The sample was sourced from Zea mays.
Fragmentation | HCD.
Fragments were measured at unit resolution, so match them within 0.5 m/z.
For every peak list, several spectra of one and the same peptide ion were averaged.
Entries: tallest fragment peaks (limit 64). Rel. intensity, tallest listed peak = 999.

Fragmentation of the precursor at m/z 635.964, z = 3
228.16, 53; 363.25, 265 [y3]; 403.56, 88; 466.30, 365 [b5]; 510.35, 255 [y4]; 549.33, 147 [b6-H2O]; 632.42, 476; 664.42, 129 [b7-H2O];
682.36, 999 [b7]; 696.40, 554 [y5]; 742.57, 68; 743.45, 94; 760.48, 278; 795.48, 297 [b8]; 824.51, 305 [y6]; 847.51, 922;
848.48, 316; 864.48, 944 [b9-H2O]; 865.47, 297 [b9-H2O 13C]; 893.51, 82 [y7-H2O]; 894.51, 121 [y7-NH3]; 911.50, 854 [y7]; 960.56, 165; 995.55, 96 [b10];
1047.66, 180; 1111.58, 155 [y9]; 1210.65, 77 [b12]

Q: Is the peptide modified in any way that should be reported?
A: Yes. The peptide carries the following: oxidation on M14.

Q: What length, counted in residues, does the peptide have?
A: The peptide has 17 residues.

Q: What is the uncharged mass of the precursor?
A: 1904.870 Da, where the mass equals 3 times (m/z − 1.00728).

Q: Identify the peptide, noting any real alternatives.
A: HDGGVTDLSISQWM[+15.9949]STR
Probability correct: 0.98